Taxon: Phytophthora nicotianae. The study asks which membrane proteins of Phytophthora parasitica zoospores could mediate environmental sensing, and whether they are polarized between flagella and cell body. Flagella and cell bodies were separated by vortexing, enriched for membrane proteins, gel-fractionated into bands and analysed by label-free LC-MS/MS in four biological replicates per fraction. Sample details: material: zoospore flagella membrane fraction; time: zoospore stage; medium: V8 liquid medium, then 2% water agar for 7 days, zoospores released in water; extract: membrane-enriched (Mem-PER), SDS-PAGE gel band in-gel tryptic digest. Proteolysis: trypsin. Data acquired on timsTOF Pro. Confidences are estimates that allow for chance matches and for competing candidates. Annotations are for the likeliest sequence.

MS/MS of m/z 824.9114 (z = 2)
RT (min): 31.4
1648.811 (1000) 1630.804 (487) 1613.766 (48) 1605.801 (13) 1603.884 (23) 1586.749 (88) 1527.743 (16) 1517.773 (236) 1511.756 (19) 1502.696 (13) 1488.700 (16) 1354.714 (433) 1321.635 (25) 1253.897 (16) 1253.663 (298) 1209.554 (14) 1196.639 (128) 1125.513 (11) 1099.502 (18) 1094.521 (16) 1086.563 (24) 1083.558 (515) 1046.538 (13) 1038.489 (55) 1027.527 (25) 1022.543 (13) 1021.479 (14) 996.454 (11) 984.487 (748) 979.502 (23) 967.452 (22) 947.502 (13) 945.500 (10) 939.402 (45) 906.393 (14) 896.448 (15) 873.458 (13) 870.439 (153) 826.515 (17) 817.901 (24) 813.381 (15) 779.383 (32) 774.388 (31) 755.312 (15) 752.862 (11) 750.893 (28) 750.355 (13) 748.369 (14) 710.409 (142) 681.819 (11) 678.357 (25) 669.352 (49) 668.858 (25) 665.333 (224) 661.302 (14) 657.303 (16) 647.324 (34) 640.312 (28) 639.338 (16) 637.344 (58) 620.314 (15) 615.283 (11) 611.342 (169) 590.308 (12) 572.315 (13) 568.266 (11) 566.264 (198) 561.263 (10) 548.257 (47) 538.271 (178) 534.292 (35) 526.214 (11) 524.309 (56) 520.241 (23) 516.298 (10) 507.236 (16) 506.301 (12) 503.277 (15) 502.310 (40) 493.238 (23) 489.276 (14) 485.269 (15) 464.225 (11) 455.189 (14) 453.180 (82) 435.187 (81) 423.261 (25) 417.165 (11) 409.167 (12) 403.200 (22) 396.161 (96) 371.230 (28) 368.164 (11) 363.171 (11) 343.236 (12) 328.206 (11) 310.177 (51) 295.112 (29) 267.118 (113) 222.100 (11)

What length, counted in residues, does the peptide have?
Number of residues: 14.

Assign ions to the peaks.
y2 +YK at 310.177; y3 +I at 423.261; y4 +T at 524.309; y5 +S at 611.342; y6 +V at 710.409; y7 +C(+57.02) at 870.439; y8 +N at 984.487; y9 +V at 1083.558; y10 +L at 1196.639; y11 +G at 1253.663; y12 +T at 1354.714; y13 +Y at 1517.773; b2 +MY at 295.112; b3 +T at 396.161; b4 +G at 453.180; b5 +L at 566.264; b6 +V at 665.333; b7 +N at 779.383; b8 +C(+57.02) at 939.402; b9 +V at 1038.489; b10 +S at 1125.513; b13 +TIY at 1502.696; y4-18 at 506.301; y8-17 at 967.452; y10-17^2 at 590.308; y12-18^2 at 668.858; y12-17^2 at 669.352; b5-18 at 548.257; b6-18 at 647.324; b12-18 at 1321.635; a2 at 267.118; a3 at 368.164; a5 at 538.271; a6 at 637.344; parent at 1648.811; int TGLV at 371.230

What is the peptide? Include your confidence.
MYTGLVNC(+57.02)VSTIYK - 99%